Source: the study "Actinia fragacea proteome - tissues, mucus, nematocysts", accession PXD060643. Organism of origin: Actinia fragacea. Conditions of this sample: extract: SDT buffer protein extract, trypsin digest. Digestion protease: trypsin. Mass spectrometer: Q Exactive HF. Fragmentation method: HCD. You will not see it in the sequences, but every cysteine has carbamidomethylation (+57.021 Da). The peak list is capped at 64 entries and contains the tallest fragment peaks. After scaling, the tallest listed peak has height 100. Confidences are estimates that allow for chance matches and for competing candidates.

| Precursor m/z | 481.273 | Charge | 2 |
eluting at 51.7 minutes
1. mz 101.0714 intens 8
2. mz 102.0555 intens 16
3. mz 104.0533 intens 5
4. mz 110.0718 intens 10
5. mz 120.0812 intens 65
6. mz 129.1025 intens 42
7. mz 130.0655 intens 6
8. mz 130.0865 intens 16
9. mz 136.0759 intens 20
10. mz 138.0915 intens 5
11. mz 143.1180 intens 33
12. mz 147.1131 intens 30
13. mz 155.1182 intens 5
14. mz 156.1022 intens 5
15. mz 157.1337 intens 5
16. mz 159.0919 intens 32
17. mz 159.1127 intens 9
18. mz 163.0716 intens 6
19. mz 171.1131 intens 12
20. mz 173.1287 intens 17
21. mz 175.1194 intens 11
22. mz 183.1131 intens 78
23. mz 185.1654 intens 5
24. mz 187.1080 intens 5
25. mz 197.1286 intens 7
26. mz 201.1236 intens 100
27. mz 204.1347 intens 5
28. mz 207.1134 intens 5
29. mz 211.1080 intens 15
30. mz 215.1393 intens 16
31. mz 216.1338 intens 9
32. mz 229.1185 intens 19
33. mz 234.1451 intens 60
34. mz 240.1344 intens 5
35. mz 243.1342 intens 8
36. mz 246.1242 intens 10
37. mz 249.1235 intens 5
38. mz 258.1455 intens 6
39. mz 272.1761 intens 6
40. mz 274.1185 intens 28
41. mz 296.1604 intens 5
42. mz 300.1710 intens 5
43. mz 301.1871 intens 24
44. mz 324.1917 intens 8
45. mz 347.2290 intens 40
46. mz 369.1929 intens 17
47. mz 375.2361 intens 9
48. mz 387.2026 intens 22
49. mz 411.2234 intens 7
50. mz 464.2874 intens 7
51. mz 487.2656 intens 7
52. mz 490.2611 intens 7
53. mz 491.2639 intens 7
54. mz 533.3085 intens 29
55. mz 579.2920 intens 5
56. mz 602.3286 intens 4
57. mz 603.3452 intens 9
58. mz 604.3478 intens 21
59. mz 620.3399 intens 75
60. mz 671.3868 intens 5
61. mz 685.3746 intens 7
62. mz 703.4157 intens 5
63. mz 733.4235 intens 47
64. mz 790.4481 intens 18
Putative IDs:
* EVLSWLSK, 99%
Modified residues: none; Formula: C45H72N10O13; Monoisotopic mass: 960.5280 Da; Backbone bonds with an ion: 6 of 7; Protein: Dystrophin-like (LOC116295253, A0A6P8HTY3); Stretches of unproven order: E1-V2
Matched peaks:
102.0555 → a1
129.1025 → y1-H2O
130.0865 → y1-NH3
147.1131 → y1
159.0919 → imm(W)
201.1236 → a2
211.1080 → b2-H2O
216.1338 → y2-H2O
229.1185 → b2
234.1451 → y2
246.1242 → SW-CO internal
272.1761 → WL-CO internal
274.1185 → SW internal
300.1710 → WL internal
324.1917 → b3-H2O
347.2290 → y3
369.1929 → LSW-H2O internal
387.2026 → LSW internal
411.2234 → b4-H2O
533.3085 → y4
602.3286 → y5-H2O
620.3399 → y5
733.4235 → y6